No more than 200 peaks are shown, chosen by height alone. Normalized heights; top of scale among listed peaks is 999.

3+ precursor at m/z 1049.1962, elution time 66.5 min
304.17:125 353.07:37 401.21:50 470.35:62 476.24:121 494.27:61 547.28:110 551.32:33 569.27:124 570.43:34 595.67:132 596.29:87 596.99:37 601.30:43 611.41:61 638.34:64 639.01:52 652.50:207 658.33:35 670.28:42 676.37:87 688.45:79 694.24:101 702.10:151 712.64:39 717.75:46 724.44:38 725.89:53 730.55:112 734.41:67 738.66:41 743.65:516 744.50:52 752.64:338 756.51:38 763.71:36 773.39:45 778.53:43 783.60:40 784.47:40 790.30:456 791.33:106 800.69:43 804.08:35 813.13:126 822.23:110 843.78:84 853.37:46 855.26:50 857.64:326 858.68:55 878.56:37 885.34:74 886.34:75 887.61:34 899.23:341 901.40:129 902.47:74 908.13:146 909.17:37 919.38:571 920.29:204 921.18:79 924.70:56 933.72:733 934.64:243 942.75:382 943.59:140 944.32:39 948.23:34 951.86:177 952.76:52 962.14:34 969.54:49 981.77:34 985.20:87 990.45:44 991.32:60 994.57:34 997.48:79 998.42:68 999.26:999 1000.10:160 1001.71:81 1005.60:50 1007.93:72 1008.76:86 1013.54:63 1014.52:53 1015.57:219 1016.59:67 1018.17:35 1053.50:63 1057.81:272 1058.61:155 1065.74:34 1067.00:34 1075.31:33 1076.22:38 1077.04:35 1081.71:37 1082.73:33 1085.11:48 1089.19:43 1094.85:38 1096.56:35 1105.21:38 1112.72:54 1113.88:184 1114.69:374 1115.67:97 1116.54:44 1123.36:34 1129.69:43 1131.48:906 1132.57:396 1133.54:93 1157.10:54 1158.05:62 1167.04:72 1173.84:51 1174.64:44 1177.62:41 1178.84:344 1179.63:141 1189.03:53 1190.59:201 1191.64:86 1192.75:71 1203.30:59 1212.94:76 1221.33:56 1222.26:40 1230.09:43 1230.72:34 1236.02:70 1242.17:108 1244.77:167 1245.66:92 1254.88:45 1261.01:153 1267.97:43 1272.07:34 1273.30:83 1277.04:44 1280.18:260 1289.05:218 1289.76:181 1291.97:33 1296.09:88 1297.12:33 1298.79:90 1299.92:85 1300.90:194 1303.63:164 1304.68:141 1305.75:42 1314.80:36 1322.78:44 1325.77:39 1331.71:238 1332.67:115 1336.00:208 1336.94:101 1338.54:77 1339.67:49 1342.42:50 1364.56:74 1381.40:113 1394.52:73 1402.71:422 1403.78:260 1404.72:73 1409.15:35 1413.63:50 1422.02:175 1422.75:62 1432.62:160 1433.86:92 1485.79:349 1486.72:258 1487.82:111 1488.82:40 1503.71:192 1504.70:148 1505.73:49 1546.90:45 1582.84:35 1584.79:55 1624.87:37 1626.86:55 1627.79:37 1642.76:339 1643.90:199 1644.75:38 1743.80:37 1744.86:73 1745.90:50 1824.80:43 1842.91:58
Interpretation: S[Formyl]ILQMSLDHHIVTPLTSLVIENEAGDER
Assignment confidence: 75%
Also possible: [Formyl]-SILQMSLDHHIVTPLTSLVIENEAGDER [5%]
Observed mass: 3144.567 Da
Fragment ions, taking the likeliest candidate: 999.26 b18-H2O++ | 1131.48 y10 | 919.38 y8 | 790.30 y7 | 1402.71 b12 or y25++ | 1132.57 y10 M+1 | 1485.79 b13-H2O | 1178.84 b21++ | 1642.76 y15 | 752.64 b13++ | 857.64 b15++ | 1057.81 b19++ | 1331.71 y12 | 1336.00 b24++ | 652.50 b11++ | 920.29 y8 M+1 | 1190.59 b10 | 1643.90 y15 M+1 | 1503.71 b13 | 951.86 b17++ | 1422.02 b26++ | 1303.63 b11 | 1432.62 y13 | 702.10 b12++ | 1504.70 b13 M+1 | 908.13 b16++ | 1304.68 b11 M+1 | 901.40 y8-H2O | 304.17 y2 | 476.24 y4 | 1332.67 y12 M+1 | 822.23 y15++ | 547.28 y5 | 791.33 y7 M+1 | 676.37 y6 | 1191.64 b10 M+1 | 1273.30 y23++ | 902.47 y8-H2O M+1 | 1053.50 b9 | 1842.91 y17 | 601.30 b5 | 670.28 b6-H2O | 1743.80 y16

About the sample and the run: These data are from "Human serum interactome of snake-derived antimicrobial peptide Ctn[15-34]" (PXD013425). The biological material was derived from Homo sapiens. Digestion of the proteins employed trypsin. Fragmentation by CID; spectra measured on LTQ Orbitrap Velos. MS2 resolution: low (0.5 m/z tolerance).